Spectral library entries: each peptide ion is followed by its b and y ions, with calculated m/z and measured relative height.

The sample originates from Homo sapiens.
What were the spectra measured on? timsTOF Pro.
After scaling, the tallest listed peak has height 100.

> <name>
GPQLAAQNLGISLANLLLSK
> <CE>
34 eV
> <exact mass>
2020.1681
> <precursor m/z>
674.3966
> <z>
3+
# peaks
234.145; 65 y2 | 283.140; 27 b3 | 460.313; 100 y4 | 467.261; 32 b5 | 666.357; 33 b7 |
687.440; 29 y6 | 758.477; 31 y7 | 780.400; 33 b8 | 813.483; 28 y16^2+ | 871.561; 26 y8 |
893.484; 30 b9 | 950.505; 18 b10 | 958.593; 43 y9 | 1071.677; 23 y10 | 1128.699; 36 y11

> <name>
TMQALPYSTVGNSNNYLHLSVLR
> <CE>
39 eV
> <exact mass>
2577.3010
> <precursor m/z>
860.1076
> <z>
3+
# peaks
233.095; 12 b2 | 288.203; 8 y2 | 361.154; 17 b3 | 387.271; 9 y3 | 419.269; 9 y7^2+ |
432.191; 10 b4 | 474.303; 9 y4 | 545.275; 39 b5 | 557.822; 3 y9^2+ | 587.388; 20 y5 |
614.844; 5 y10^2+ | 642.328; 12 b6 | 658.359; 5 y11^2+ | 715.381; 6 y12^2+ | 724.446; 47 y6 |
743.892; 21 y13^2+ | 793.426; 2 y14^2+ | 805.391; 6 b7 | 837.531; 11 y7 | 843.950; 13 y15^2+ |
887.466; 6 y16^2+ | 892.423; 8 b8 | 968.997; 12 y17^2+ | 1000.594; 7 y8 | 1017.524; 100 y18^2+ |
1074.066; 18 y19^2+ | 1092.539; 6 b10 | 1109.584; 20 y20^2+ | 1114.637; 6 y9 | 1173.614; 19 y21^2+ |
1228.680; 7 y10 | 1315.712; 4 y11 | 1429.755; 6 y12 | 1486.776; 8 y13 | 1585.844; 7 y14

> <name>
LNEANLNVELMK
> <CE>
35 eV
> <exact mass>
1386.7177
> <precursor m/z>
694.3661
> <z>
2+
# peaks
228.134; 63 b2 | 278.153; 37 y2 | 357.177; 100 b3 | 391.237; 36 y3 | 428.214; 64 b4 |
520.280; 31 y4 | 542.257; 6 b5 | 619.348; 84 y5 | 655.341; 61 b6 | 733.391; 30 y6 |
769.384; 60 b7 | 846.475; 33 y7 | 960.518; 51 y8 | 997.495; 28 b9 | 1031.555; 51 y9 |
1160.598; 30 y10

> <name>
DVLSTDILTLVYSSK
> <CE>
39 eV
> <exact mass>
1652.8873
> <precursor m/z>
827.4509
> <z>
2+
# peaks
215.103; 48 b2 | 328.187; 32 b3 | 484.240; 65 y4 | 516.266; 58 b5 | 583.309; 13 y5 |
631.293; 44 b6 | 696.393; 56 y6 | 744.377; 60 b7 | 797.440; 100 y7 | 910.524; 86 y8 |
1071.593; 55 b10 | 1138.635; 9 y10 | 1239.683; 32 y11 | 1326.715; 34 y12

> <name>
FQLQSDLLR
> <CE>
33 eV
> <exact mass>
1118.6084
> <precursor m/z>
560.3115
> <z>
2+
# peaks
276.134; 19 b2 | 288.203; 8 y2 | 389.218; 9 b3 | 401.287; 6 y3 | 516.314; 12 y4 |
517.277; 9 b4 | 603.346; 100 y5 | 604.309; 6 b5 | 719.336; 8 b6 | 731.405; 88 y6 |
844.489; 81 y7 | 972.547; 16 y8

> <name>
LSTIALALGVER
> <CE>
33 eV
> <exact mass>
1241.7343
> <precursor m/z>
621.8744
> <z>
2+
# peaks
302.171; 14 b3 | 304.162; 17 y2 | 403.230; 14 y3 | 415.255; 11 b4 | 460.251; 29 y4 |
486.292; 12 b5 | 573.336; 38 y5 | 599.376; 7 b6 | 644.373; 45 y6 | 670.413; 11 b7 |
757.457; 77 y7 | 828.494; 100 y8 | 941.578; 17 y9 | 1042.625; 15 y10 | 1129.658; 5 y11

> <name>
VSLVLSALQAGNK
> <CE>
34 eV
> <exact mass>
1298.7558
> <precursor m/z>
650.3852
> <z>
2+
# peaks
300.192; 38 b3 | 389.214; 4 y4 | 399.260; 37 b4 | 512.344; 18 b5 | 517.273; 35 y5 |
630.357; 35 y6 | 701.394; 30 y7 | 788.426; 29 y8 | 901.510; 100 y9 | 1000.579; 30 y10 |
1113.663; 25 y11 | 1153.658; 44 b12 | 1200.695; 15 y12

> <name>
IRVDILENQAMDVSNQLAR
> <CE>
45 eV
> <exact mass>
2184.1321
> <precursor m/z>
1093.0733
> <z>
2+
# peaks
484.288; 93 b4 | 601.342; 96 y5 | 787.442; 40 y7 | 839.499; 100 b7 | 1033.510; 82 y9 |
1475.691; 69 y13

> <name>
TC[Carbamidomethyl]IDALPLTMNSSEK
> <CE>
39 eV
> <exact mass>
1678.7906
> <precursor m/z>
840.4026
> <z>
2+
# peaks
363.187; 66 y3 | 490.197; 37 b4 | 564.262; 70 y5 | 674.318; 18 b6 | 695.303; 100 y6 |
796.351; 19 y7 | 1006.487; 66 y9 | 1119.571; 26 y10 | 1230.586; 34 b11

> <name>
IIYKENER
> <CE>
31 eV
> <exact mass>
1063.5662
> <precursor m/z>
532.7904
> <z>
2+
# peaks
418.204; 15 y3 | 547.247; 33 y4 | 675.342; 18 y5 | 838.405; 100 y6 | 951.489; 31 y7

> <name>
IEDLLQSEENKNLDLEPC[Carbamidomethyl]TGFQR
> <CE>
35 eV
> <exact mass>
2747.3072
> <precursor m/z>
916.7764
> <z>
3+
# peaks
358.161; 23 b3 | 433.203; 40 y7^2+ | 471.245; 100 b4 | 507.267; 29 y4 | 584.329; 62 b5 |
608.315; 88 y5 | 668.322; 55 y11^2+ | 712.388; 44 b6 | 821.402; 55 b14^2+ | 865.398; 30 y7 |
877.944; 63 b15^2+ | 994.441; 33 y8 | 1018.971; 10 y17^2+ | 1057.505; 41 b9 | 1139.542; 74 y19^2+ |
1222.552; 28 y10 | 1223.576; 55 b21^2+

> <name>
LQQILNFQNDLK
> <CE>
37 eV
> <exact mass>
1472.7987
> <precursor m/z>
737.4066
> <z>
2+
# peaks
370.208; 69 b3 | 483.293; 48 b4 | 489.267; 62 y4 | 596.377; 75 b5 | 617.325; 100 y5 |
710.420; 36 b6 | 764.394; 67 y6 | 878.437; 64 y7 | 991.521; 71 y8 | 1104.605; 55 y9 |
1232.663; 22 y10

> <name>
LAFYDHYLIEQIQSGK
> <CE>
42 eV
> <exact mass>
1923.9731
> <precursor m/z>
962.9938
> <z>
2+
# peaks
419.225; 55 y4 | 532.309; 38 y5 | 747.346; 32 b6 | 789.410; 100 y7 | 902.494; 53 y8 |
1015.578; 32 y9 | 1023.493; 48 b8 | 1136.578; 19 b9 | 1178.642; 27 y10 | 1265.620; 36 b10 |
1315.700; 45 y11

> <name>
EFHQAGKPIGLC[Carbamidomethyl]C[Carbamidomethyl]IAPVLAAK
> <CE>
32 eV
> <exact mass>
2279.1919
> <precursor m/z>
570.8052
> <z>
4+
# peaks
289.187; 49 y3 | 299.700; 88 y6^2+ | 402.271; 47 y4 | 414.177; 44 b3 | 501.340; 43 y5 |
533.277; 50 b10^2+ | 542.236; 24 b4 | 589.819; 56 b11^2+ | 598.392; 100 y6 | 608.333; 65 y11^2+ |
613.273; 42 b5 | 669.429; 96 y7 | 669.835; 51 b12^2+ | 782.513; 39 y8 | 798.389; 47 b7 |
806.392; 63 b14^2+ | 942.544; 30 y9 | 1008.526; 54 b9